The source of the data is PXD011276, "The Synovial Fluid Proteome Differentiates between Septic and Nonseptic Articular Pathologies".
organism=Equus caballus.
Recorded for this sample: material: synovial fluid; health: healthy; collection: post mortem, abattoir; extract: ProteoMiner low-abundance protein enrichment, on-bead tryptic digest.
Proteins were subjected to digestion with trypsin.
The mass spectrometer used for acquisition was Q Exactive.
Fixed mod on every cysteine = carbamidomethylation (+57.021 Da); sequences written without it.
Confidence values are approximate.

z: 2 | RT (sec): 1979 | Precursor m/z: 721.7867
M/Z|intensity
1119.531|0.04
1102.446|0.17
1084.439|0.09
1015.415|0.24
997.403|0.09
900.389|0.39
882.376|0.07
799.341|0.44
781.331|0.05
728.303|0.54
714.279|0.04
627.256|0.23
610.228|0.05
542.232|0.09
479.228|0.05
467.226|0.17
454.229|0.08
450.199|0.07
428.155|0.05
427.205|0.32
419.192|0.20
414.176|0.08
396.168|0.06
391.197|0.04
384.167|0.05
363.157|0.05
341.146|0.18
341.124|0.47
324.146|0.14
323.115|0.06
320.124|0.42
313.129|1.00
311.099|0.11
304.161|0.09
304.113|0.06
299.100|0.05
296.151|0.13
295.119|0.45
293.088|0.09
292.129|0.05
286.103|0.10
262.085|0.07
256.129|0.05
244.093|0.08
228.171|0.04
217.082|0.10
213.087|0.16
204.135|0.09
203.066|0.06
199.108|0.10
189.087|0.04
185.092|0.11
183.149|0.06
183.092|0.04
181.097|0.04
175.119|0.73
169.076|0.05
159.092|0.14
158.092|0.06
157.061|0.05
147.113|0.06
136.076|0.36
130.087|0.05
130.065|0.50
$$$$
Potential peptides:
1. D(-h2o)GWSDTATCYER (fairly high)
Modifications: dehydration on D1
Elemental formula: C60H83N17O23S
Share of listed intensity explained: 59%
Bond coverage: 9 of 11
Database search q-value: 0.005
Neutral mass: 1441.559 Da
Annotation:
175.119: y1+
304.161: y2+
467.226: y3+
627.256: y4+
728.303: y5+
799.341: y6+
900.389: y7+
1015.415: y8+
1102.446: y9+
341.124: b3+
428.155: b4+
158.092: y1-NH3+
450.199: y3-NH3+
610.228: y4-NH3+
781.331: y6-H2O+
882.376: y7-H2O+
997.403: y8-H2O+
1084.439: y9-H2O+
323.115: b3-H2O+
313.129: a3+
189.087: internal-DT-CO
203.066: internal-SD
217.082: internal-DT
262.085: internal-TC
286.103: internal-SDT-H2O
304.113: internal-SDT
136.076: immonium Y
159.092: immonium W